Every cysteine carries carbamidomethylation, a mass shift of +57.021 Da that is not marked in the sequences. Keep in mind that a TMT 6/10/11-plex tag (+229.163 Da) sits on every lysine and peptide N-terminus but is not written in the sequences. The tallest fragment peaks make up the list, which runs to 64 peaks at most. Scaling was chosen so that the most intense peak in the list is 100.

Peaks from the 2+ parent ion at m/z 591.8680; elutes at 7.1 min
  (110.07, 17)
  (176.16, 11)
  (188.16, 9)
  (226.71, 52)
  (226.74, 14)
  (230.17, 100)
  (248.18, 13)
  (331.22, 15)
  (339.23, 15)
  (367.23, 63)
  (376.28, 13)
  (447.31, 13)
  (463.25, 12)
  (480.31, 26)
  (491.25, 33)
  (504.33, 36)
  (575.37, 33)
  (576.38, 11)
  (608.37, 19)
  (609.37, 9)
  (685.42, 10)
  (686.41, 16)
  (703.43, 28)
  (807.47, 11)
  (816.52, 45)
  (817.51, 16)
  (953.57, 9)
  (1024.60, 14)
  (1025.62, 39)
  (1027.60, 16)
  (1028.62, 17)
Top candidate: HLQAGAK
Certainty: 99%
Calculated monoisotopic mass: 1181.7286 Da; Explained intensity: 63%; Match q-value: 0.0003; Neutral mass: 1181.721 Da
Fragment matches: 110.07 immonium H, 230.17 tag ion, 339.23 a1, 367.23 b1, 376.28 y1, 447.31 y2, 480.31 b2, 504.33 y3, 575.37 y4, 608.37 b3, 609.37 b3 M+1, 686.41 y5-NH3, 703.43 y5, 807.47 b6, 816.52 y6, 817.51 y6 M+1

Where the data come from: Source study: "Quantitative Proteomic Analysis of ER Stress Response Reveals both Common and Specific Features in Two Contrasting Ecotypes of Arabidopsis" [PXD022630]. The sample was obtained from Arabidopsis thaliana. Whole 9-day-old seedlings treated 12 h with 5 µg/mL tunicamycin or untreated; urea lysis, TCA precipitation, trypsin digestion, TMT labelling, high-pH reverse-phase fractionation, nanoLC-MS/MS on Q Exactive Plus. The sample: material: whole seedlings. The digestion used trypsin. Peptide fragmentation: HCD.